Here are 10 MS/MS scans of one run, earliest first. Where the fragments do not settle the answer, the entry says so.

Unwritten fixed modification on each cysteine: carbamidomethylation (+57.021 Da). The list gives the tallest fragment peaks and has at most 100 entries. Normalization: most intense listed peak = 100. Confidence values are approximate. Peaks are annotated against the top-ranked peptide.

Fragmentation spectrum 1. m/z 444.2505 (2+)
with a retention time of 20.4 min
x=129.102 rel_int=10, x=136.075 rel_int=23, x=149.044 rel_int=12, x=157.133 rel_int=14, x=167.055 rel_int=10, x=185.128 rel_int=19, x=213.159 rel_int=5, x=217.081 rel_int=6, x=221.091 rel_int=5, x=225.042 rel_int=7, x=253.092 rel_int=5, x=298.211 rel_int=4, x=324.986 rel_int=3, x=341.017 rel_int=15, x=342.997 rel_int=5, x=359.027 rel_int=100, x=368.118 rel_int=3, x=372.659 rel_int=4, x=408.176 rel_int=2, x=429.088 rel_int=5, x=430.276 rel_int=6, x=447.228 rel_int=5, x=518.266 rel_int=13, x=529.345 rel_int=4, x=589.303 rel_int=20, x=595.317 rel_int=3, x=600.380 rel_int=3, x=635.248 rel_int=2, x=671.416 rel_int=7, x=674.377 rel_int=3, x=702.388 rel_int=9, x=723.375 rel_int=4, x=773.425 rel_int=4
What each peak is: y4 (430.276), y5 +V (529.345), y6 +A (600.380), y7 +A (671.416), b2 +SE (217.081)
Putative IDs:
1. SEAAVAALR (90%)
Molecular formula: C37H66N12O13
Mass error: -0.9 ppm
Observed mass: 886.486 Da
Likely also present: IALAAGQSR (2+, m/z 443.76): b2 (185.128), b3 (298.211), y4 (447.228), y5 (518.266), y6 (589.303), y7 (702.388), y8 (773.425)

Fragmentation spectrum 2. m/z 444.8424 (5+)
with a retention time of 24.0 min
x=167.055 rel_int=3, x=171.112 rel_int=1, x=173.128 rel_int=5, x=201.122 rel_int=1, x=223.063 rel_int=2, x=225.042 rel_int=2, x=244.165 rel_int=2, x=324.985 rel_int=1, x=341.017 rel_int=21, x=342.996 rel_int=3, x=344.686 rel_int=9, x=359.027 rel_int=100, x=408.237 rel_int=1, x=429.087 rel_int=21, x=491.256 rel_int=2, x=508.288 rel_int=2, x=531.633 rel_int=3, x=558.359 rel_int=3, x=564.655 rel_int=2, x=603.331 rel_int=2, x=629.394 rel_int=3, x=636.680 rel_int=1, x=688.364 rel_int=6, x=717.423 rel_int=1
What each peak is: y3(2+) +RRR (244.165), y4 +A (558.359), b2 +AV (171.112)
Putative IDs:
1. AVAGPADDISVGPGLSSAPARRR (60%)
Observed mass: 2219.176 Da

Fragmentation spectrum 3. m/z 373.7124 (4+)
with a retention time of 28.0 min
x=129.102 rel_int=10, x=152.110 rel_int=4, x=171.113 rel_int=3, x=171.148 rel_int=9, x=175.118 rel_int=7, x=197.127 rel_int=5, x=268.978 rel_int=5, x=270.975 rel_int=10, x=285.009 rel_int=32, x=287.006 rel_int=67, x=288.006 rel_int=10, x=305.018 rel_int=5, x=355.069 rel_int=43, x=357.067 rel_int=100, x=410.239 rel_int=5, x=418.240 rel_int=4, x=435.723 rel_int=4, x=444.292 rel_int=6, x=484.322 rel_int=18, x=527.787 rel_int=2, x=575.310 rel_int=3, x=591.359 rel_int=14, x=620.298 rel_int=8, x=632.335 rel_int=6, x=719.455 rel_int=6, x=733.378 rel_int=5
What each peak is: y2(2+) +RK (152.110), y3 +D (418.240), y5 +SD (620.298), y6 +L (733.378), y7(2+) +H (435.723), y9(2+) +AI (527.787), b2 +VP (197.127), y1-H2O (129.102)
Putative IDs:
1. VPQLAIHLSDDRK (90%)
Molecular formula: C65H110N20O20
Mass error: -0.0 ppm
Observed mass: 1490.820 Da

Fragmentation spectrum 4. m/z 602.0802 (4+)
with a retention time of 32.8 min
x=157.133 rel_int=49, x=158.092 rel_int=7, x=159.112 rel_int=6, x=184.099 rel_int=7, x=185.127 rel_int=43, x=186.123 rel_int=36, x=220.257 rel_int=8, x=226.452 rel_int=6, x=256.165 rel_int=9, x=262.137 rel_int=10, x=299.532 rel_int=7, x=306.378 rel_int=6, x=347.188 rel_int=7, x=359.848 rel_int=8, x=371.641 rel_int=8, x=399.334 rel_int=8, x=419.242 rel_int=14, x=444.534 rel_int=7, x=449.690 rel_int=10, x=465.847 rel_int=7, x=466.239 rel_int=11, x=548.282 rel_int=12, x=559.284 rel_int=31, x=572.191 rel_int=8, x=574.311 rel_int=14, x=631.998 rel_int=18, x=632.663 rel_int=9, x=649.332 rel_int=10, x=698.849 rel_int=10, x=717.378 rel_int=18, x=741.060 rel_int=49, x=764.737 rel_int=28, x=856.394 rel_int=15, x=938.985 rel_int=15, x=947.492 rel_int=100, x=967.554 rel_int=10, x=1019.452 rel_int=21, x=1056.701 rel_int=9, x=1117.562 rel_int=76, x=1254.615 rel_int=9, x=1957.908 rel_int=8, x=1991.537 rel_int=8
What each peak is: y3 +LMR (419.242), y4 +E (548.282), y5 +T (649.332), y10 (1117.562), y10(2+) (559.284), y11 +H (1254.615), y13(2+) +AA (698.849), y13(3+) (466.239), y18(2+) (947.492), y18(3+) (631.998), y21(3+) +AGK (717.378), y22(3+) +A (741.060), y23(3+) +A (764.737), b2 +LA (185.127), b3 +A (256.165), y1-NH3 (158.092), y18-NH3(2+) (938.985), a2 (157.133), GK internal (186.123)
Putative IDs:
1. LAAAGKPTISVAAHPGLSNTELMR (90%)
Molecular formula: C104H177N31O32S
Mass error: +0.8 ppm
Observed mass: 2404.292 Da

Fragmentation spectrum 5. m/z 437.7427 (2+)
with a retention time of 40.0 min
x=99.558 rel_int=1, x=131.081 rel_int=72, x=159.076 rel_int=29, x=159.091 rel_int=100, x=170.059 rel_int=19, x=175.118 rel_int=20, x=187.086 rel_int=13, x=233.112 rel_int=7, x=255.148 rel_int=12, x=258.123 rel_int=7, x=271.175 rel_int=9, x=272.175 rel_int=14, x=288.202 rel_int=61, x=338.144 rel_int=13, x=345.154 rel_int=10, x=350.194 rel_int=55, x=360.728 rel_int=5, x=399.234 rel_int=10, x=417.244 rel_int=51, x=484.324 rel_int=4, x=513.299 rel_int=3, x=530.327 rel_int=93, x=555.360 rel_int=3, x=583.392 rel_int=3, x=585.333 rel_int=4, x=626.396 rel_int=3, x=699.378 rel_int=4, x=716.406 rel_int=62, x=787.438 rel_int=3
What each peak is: y1 +R (175.118), y2 +I (288.202), y3 +E (417.244), y4 +L (530.327), y5 +W (716.406), y6 +A (787.438), b2 +SA (159.076), b3 +W (345.154), y2-NH3 (271.175), y3-H2O (399.234), y4-NH3 (513.299), y5-NH3 (699.378), y5-NH3(2+) (350.194), a2 (131.081), AW internal (258.123), immonium W (159.091)
Putative IDs:
1. SAWLEIR (99%)
Molecular formula: C40H63N11O11
Mass error: -0.0 ppm
Observed mass: 873.471 Da

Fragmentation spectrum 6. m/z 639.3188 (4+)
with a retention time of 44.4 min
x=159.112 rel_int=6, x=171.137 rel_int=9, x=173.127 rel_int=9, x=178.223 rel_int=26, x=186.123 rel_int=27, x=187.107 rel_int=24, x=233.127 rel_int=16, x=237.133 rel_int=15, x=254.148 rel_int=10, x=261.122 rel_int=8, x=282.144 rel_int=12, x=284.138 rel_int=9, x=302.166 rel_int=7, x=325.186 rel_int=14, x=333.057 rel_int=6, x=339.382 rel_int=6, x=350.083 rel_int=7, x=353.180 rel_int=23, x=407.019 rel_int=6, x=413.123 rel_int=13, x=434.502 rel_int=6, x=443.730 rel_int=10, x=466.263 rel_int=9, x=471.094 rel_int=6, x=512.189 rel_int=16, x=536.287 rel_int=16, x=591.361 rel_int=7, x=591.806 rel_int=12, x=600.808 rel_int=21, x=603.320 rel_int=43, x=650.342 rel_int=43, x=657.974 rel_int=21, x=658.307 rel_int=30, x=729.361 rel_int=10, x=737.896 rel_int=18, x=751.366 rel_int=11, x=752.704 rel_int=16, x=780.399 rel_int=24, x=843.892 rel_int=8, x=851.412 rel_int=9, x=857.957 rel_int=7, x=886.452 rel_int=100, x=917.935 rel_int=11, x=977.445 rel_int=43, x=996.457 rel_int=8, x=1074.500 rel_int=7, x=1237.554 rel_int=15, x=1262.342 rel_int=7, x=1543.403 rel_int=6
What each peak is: y5 (603.320), y5(2+) (302.166), y7 +PW (886.452), y7(2+) (443.730), y9(2+) +GK (536.287), y10(2+) +E (600.808), y11(2+) +V (650.342), y13(2+) +PY (780.399), y15(2+) +CD (917.935), y16(3+) +H (657.974), y10-H2O(2+) (591.806), b3-H2O (282.144), b4-H2O (353.180), b5-H2O (466.263), b9-H2O (977.445), b10-H2O (1074.500), b11-H2O (1237.554), GK internal (186.123), PY-CO internal (233.127), VH internal (237.133), PY internal (261.122), PW internal (284.138), HCD internal (413.123), VHCD internal (512.189), y16(3+) 13C (658.307)
Putative IDs:
1. EGLALVHCDPYVEGKPWPYAPR (90%)
Molecular formula: C118H172N30O32S
Mass error: -0.5 ppm
Observed mass: 2553.246 Da

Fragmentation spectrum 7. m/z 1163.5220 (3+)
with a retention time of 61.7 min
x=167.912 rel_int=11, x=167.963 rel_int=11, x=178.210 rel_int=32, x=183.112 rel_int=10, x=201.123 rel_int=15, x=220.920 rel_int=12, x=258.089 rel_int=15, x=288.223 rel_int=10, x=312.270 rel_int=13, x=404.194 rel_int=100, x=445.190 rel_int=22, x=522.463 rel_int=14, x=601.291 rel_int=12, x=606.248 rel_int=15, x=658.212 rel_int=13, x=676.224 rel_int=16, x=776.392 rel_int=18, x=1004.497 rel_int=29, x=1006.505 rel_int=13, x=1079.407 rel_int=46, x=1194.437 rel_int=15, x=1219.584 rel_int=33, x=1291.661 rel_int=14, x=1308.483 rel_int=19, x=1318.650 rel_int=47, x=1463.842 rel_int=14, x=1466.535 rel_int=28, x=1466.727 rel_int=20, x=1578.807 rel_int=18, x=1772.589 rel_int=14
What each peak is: y3 +PCK (404.194), y5 +SD (606.248), y9 (1079.407), y10 +D (1194.437), y11 +N (1308.483), y13 +SA (1466.535), b6 (776.392), b8 +VE (1004.497), b10 +SQ (1219.584), b11 +V (1318.650), b13 +FL (1578.807), b10-H2O(2+) (601.291), a2 (201.123), PC internal (258.089), LTDD internal (445.190), PTCDSD internal (676.224)
Putative IDs:
1. DIYLDRVESQVFLTDDISANDPTCDSDPCK (90%)
Molecular formula: C146H226N38O57S2
Mass error: +1.3 ppm
Observed mass: 3487.544 Da

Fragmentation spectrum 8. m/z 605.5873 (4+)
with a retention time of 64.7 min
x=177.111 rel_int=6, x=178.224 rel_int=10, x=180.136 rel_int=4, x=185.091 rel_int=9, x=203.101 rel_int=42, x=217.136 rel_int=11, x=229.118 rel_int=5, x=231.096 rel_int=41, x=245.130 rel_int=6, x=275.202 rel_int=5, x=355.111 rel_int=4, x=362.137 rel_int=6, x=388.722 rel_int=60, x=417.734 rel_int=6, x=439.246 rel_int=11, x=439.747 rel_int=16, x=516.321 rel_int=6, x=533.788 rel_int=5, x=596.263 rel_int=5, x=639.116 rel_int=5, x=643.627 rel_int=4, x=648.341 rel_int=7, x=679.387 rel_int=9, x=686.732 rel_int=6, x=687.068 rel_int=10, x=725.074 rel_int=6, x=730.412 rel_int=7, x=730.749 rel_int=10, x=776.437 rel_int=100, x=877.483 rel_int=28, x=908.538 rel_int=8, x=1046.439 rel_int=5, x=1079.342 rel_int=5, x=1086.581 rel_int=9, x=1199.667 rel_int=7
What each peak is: y5 (516.321), y6 +Y (679.387), y7 +P (776.437), y7(2+) (388.722), y8 +T (877.483), y8(2+) (439.246), y17(2+) (908.538), y19(3+) +LE (686.732), y20(3+) +M (730.412), b2 +TE (231.096), b3 +M (362.137), a2 (203.101), ML-CO internal (217.136), DL internal (229.118), ML internal (245.130), y19(3+) 13C (687.068), y20(3+) 13C (730.749)
Putative IDs:
1. TEMLETGLKVVDLLTPYVRGGK (90%)
Molecular formula: C108H183N27O33S
Mass error: +0.4 ppm
Observed mass: 2418.320 Da

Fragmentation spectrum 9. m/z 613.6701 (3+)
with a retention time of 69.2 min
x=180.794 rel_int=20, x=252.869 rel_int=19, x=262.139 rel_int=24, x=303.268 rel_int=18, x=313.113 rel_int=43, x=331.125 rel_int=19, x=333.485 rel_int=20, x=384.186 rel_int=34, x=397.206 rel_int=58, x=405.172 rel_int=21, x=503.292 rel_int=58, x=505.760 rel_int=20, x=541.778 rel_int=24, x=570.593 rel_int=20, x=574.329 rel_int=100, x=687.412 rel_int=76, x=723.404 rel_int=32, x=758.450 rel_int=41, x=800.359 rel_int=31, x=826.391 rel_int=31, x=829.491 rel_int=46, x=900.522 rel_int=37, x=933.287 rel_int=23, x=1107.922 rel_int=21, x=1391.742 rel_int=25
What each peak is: y4 (503.292), y5 +A (574.329), y6 +L (687.412), y7 +A (758.450), y8 +A (829.491), y9 +A (900.522), b3 +ESN (331.125), b8 (826.391), b3-H2O (313.113), PLAD internal (397.206)
Putative IDs:
1. ESNVPLADIAAALAVQTR (90%)
Molecular formula: C79H135N23O27
Mass error: -0.7 ppm
Observed mass: 1837.988 Da

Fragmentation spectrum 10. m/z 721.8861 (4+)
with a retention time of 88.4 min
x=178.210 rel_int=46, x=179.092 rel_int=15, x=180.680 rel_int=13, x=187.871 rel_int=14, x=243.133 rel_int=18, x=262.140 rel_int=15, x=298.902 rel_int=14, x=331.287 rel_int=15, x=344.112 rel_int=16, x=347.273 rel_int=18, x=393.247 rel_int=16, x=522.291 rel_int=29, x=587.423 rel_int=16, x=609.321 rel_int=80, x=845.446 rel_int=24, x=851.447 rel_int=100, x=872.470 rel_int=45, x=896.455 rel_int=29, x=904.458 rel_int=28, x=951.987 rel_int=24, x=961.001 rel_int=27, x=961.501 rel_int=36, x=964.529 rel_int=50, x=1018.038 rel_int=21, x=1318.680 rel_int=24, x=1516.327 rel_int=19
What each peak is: y3 +FVK (393.247), y4 +E (522.291), y5 +S (609.321), y7 +EL (851.447), y8 +L (964.529), b8 (872.470), b12 (1318.680), b16(2+) (904.458), b17(2+) +L (961.001), b17-H2O(2+) (951.987), EL internal (243.133), b17(2+) 13C (961.501)
Putative IDs:
1. AKLSTEELLDAFKEMTLLELSEFVK (90%)
Molecular formula: C131H214N28O42S
Mass error: -1.3 ppm
Observed mass: 2883.515 Da

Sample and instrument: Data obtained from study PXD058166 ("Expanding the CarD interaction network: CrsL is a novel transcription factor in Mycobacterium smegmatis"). Sample: Mycolicibacterium smegmatis. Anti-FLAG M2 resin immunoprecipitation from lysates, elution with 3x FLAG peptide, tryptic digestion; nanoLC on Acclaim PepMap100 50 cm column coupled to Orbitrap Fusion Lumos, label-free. Experimental condition: material: cells; genotype: ApeB-FLAG; treatment: anhydrotetracycline induction; dose: 10 ng/mL anhydrotetracycline; time: stationary phase (24 h); medium: Middlebrook 7H9 with 0.2% glycerol and 0.05% Tween 80; extract: anti-FLAG immunoprecipitation eluate. Protease: trypsin. MS/MS on Orbitrap Fusion Lumos, fragmentation by HCD.